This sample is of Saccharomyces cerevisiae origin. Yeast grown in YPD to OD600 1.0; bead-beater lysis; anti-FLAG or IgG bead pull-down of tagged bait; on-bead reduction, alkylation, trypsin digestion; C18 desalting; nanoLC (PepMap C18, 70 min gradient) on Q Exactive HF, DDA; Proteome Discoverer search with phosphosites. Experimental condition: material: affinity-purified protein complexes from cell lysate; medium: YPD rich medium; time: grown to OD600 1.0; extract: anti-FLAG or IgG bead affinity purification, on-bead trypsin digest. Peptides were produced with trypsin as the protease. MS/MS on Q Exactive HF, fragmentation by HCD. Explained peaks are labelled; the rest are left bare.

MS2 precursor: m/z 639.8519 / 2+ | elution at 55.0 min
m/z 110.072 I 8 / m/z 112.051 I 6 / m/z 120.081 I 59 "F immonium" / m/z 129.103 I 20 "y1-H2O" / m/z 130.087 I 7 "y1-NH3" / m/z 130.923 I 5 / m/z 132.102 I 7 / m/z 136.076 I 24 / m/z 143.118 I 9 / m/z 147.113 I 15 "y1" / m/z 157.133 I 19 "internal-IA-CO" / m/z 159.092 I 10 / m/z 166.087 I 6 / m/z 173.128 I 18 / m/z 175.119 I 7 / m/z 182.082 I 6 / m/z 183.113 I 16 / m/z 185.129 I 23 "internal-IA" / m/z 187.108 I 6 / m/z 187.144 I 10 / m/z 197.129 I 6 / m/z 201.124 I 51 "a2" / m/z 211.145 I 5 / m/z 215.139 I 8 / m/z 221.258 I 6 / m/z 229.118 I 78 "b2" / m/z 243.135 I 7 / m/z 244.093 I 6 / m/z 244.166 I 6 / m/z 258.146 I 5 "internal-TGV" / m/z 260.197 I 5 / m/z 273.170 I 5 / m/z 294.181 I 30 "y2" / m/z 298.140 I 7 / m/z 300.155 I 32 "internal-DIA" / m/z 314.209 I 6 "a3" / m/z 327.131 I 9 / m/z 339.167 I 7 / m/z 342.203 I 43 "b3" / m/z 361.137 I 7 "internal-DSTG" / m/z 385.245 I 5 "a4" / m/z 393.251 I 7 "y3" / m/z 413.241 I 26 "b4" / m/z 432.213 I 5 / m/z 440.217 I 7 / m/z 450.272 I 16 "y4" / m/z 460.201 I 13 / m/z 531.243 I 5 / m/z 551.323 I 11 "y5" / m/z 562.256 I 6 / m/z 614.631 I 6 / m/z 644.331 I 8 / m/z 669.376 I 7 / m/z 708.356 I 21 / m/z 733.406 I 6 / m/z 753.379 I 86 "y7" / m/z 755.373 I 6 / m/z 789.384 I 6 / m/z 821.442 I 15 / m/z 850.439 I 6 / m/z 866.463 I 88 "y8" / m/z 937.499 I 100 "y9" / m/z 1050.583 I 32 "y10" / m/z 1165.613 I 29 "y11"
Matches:
1. IDIAIDSTGVFK | 99%
Formula: C58H95N13O19
Calculated mass: 1277.6867 Da
Bond coverage: 10 of 11
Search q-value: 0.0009
Organism: Saccharomyces cerevisiae